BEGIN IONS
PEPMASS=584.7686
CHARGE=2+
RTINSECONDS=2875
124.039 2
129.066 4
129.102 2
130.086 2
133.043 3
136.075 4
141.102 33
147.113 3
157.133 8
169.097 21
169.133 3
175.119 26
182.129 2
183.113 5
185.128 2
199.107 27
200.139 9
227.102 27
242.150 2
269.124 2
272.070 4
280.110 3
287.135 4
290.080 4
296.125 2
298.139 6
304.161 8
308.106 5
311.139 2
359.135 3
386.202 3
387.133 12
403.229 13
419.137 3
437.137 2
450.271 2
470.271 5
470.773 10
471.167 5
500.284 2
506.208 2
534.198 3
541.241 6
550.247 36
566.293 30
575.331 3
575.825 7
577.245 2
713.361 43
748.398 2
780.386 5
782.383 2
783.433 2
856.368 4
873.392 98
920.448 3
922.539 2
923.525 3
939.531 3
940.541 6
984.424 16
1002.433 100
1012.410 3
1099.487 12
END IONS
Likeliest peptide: GESM(ox)FTPLDR
ID confidence: 90%
Alternative assignments: n/a
Modified residues: oxidation on M4; Calculated monoisotopic mass: 1167.5230 Da; Share of listed intensity explained: 7%; Bonds covered: 4 of 9; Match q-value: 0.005; Taxon: Cupriavidus metallidurans; Precursor neutral mass: 1167.523 Da
Marked peaks: y1+ at 175.119, y3-NH3+ at 386.202, y3+ at 403.229, y4+ at 500.284, y6+ at 748.398
Further peaks fit a co-eluting peptide: APEC(cam)FYVER (2+, m/z 585.77): b2+ at 169.097, b3+ at 298.139, y2+ at 304.161, y4+ at 566.293, y5+ at 713.361, y6+ at 873.392, y7+ at 1002.433, y8+ at 1099.487

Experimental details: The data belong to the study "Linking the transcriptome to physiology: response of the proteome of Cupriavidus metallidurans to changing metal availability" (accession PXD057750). Species sampled: Cupriavidus metallidurans CH34. Sample details: medium: Tris-buffered mineral salt medium with sodium gluconate. Peptides were produced with trypsin as the protease. Peptides were fragmented with HCD and the spectra were recorded on Orbitrap Exploris 480.